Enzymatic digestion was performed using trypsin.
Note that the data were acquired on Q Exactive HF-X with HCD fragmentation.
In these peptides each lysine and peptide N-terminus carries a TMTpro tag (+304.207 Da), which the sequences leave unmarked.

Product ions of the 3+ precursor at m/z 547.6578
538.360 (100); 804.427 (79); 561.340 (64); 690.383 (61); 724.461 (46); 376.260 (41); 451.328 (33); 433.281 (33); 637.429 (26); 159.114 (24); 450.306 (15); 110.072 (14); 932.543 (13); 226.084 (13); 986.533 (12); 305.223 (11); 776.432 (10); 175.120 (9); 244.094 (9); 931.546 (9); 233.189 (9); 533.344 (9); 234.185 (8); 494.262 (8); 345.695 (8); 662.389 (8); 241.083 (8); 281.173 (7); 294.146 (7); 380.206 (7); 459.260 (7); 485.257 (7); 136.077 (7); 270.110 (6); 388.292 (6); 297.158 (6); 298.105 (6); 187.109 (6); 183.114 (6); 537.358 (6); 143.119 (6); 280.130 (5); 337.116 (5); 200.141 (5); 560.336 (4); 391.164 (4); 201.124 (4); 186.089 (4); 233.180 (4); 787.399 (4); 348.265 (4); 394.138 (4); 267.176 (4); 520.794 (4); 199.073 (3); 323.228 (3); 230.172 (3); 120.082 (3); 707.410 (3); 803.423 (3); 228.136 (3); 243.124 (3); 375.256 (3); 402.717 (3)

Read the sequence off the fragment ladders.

Since the precursor at m/z 547.6578 has charge 3+, its neutral mass is 1639.952 Da.

y-ion series, C-terminus onward, starting at 19.018 (water plus a proton):
y1 451.328: +432.310 = K(+304.21)
y2 538.360: +87.032 = S
y3 637.429: +99.069 = V
y4 724.461: +87.032 = S
End of the y ladder to MH+: 916.50 = a gap (residues unknown)

Start at 1.007 (a proton) and follow the b series from the N-terminus:
b1 376.260: +375.253 = A with the terminal +304.21
b2 433.281: +57.021 = G
b3 561.340: +128.059 = Q
b4 690.383: +129.043 = E
b5 804.427: +114.044 = N

Between the cleavages of b 804.427 and y 724.461, by the precursor mass: 113.08 = L/I

Peptide: AGQENISVSK | calculated mass: 1639.939 Da. The ladders do not distinguish L from I.

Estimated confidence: 0.99
Identified fragments:
m/z 159.114: int SV-CO
m/z 183.114: int IS-H2O
m/z 186.089: int GQ
m/z 187.109: int SV
m/z 200.141: int NI-CO
m/z 201.124: int IS
m/z 226.084: int EN-H2O
m/z 228.136: int NI
m/z 244.094: int EN
m/z 348.265: a1
m/z 376.260: b1
m/z 433.281: b2
m/z 451.328: y1
m/z 533.344: a3
m/z 538.360: y2
m/z 561.340: b3
m/z 637.429: y3
m/z 662.389: a4
m/z 690.383: b4
m/z 724.461: y4
m/z 776.432: a5
m/z 787.399: b5-NH3
m/z 804.427: b5
m/z 986.533: b7-H2O